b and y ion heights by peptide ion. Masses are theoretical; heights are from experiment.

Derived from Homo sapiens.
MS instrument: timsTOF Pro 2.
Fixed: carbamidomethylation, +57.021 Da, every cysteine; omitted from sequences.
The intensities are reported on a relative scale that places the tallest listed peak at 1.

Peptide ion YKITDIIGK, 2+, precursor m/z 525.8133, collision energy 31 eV
204.134=0.11 (y2)
292.166=0.12 (b2)
317.218=0.09 (y3)
405.250=0.11 (b3)
430.302=0.16 (y4)
506.297=0.15 (b4)
545.329=0.14 (y5)
621.324=0.10 (b5)
646.377=0.37 (y6)
734.408=0.03 (b6)
759.461=1.00 (y7)
847.492=0.05 (b7)
887.556=0.17 (y8)

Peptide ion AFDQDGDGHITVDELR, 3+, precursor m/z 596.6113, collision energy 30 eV
288.203=0.10 (y2)
334.140=0.26 (b3)
417.246=0.36 (y3)
472.181=0.37 (b9^2+)
491.769=0.06 (y8^2+)
520.280=0.09 (y9^2+)
532.273=0.45 (y4)
606.304=0.40 (y11^2+)
631.341=0.34 (y5)
634.247=0.45 (b6)
663.818=0.84 (y12^2+)
727.847=0.70 (y13^2+)
732.389=0.74 (y6)
750.815=0.41 (b14^2+)
785.361=1.00 (y14^2+)
845.473=0.42 (y7)
858.895=0.43 (y15^2+)
943.354=0.28 (b9)
982.532=0.18 (y8)
1039.553=0.28 (y9)

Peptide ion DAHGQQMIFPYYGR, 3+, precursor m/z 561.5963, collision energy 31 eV
319.138=0.07 (b6^2+)
324.130=0.07 (b3)
328.164=0.17 (y5^2+)
381.152=0.06 (b4)
384.658=0.21 (b7^2+)
395.204=0.10 (y3)
509.210=0.10 (b5)
514.735=0.06 (b9^2+)
558.267=0.14 (y4)
637.269=0.47 (b6)
655.320=1.00 (y5)
768.309=0.40 (b7)
784.377=0.03 (y13^2+)
802.388=0.23 (y6)
881.393=0.15 (b8)
915.472=0.11 (y7)
1028.462=0.06 (b9)
1046.513=0.02 (y8)

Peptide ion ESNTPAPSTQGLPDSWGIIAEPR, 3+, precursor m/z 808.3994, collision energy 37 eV
217.082=0.91 (b2)
272.172=0.59 (y2)
331.125=0.62 (b3)
401.214=0.41 (y3)
432.173=1.00 (b4)
472.251=0.85 (y4)
529.225=0.62 (b5)
585.336=0.60 (y5)
600.262=0.50 (b6)
620.820=0.78 (y11^2+)
677.362=0.89 (y12^2+)
697.315=0.26 (b7)
698.420=0.50 (y6)
705.872=0.78 (y13^2+)
755.441=0.75 (y7)
784.347=0.52 (b8)
885.395=0.53 (b9)
941.520=0.47 (y8)
996.513=0.56 (y19^2+)
1013.453=0.50 (b10)
1028.552=0.38 (y9)
1070.475=0.44 (b11)
1183.559=0.33 (b12)
1240.632=0.19 (y11)